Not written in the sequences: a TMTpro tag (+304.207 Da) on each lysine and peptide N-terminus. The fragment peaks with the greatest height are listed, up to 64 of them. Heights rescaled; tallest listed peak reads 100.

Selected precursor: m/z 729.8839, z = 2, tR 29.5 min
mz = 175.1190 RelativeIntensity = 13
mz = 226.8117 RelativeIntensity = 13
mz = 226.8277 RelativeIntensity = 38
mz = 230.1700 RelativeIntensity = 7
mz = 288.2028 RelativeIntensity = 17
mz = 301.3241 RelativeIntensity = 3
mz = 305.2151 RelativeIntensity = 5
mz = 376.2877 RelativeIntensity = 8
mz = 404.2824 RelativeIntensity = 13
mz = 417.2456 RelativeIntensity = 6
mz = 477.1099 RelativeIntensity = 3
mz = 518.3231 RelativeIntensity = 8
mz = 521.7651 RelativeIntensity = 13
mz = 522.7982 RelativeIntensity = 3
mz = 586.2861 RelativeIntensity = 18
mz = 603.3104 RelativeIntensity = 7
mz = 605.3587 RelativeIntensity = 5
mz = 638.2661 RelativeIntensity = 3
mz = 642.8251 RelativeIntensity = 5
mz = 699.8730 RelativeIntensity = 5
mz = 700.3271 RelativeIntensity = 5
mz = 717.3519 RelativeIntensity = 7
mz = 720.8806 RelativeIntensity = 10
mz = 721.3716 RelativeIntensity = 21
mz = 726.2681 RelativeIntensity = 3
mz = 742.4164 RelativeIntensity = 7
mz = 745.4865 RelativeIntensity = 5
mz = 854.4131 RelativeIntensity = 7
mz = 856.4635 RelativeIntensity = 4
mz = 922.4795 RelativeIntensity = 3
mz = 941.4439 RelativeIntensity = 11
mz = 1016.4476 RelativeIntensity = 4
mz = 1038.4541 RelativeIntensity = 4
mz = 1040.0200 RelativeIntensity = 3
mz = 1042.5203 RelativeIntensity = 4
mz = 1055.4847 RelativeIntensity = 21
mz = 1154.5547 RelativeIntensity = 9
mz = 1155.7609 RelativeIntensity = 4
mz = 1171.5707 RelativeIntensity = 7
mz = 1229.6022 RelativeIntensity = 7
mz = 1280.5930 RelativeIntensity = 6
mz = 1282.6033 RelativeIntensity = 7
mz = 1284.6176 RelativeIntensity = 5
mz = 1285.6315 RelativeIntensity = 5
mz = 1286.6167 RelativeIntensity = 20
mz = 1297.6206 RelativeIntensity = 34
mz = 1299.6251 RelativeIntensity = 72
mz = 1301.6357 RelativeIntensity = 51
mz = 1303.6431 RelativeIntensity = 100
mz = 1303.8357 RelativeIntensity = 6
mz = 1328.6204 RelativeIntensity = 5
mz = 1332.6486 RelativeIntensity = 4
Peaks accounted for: 175.1190 = y1+; 288.2028 = y2+; 305.2151 = whole tag; 376.2877 = a1+; 404.2824 = b1+; 417.2456 = y3+; 518.3231 = b2+; 521.7651 = b7++; 586.2861 = b8++; 603.3104 = y5+; 605.3587 = b3+; 642.8251 = b9++; 700.3271 = y6-NH3+; 717.3519 = y6+; 720.8806 = p-H2O++; 721.3716 = p-NH3++; 742.4164 = b4+; 854.4131 = y7+; 856.4635 = b5+; 941.4439 = y8+; 1038.4541 = y9-NH3+; 1042.5203 = b7+; 1055.4847 = y9+; 1171.5707 = b8+
Likeliest peptide: VNSHNGEELR (secure)
Modified residues: only the fixed ones; Error: -1.0 ppm; Share of listed intensity explained: 34%; Bonds covered: 8 of 9; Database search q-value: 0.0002

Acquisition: Cleavage enzyme: trypsin. These spectra were measured on Orbitrap Fusion Lumos.